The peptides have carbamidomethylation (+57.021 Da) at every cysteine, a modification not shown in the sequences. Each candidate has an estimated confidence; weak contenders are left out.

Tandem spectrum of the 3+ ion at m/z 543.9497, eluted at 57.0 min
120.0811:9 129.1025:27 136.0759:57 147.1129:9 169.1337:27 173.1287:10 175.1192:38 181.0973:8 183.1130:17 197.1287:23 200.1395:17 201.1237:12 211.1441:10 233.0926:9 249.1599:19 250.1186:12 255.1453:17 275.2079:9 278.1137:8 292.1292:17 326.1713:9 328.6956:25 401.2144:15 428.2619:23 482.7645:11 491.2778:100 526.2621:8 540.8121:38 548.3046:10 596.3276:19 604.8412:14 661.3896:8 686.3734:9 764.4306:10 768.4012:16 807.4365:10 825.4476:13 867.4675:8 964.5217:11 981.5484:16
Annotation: 175.12 y1 +R; 401.21 y3 +PE; 328.70 y5^2 +VR; 981.55 y8 +PVE; 491.28 y8^2; 540.81 y9^2 +V; 604.84 y10^2 +Q; 686.37 y11^2 +Y; 768.40 y6-NH3; 867.47 y7-NH3; 964.52 y8-NH3; 482.76 y8-NH3^2; 596.33 y10-NH3^2; 169.13 int VP-CO; 197.13 int VP; 250.12 int NY-CO; 278.11 int NY; 292.13 int YQ; 326.17 int PVE; 136.08 imm. Y
Call: GSNYQVPVEVRPER [very strong]
Mods: none
Molecular formula: C70H112N22O23
Matched intensity: 65%
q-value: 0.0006
From protein: Small ribosomal subunit protein uS7 (rpsG, P66615)
Position in protein: 82-95
Measured neutral mass: 1628.827 Da
Cleavage: one end was not made by the enzyme
Stretches of unproven order: G1-N3, P7-E9, V10-R11, P12-E13

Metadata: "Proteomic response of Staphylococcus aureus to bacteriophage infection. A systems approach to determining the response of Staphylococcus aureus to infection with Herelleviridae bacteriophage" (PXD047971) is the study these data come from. Organism of origin: Staphylococcus aureus. Cells were lysed with lysostaphin and deoxycholate, reduced with TCEP, alkylated with chloroacetamide, precipitated with chloroform-methanol, digested with trypsin and desalted on C18. Analysis was by nanoLC reversed-phase C18 on a Q Exactive HF-X with nano-ESI. Recorded for this sample: strain: SA191REV (sequence type 239); material: cells; medium: LB. Protease: trypsin.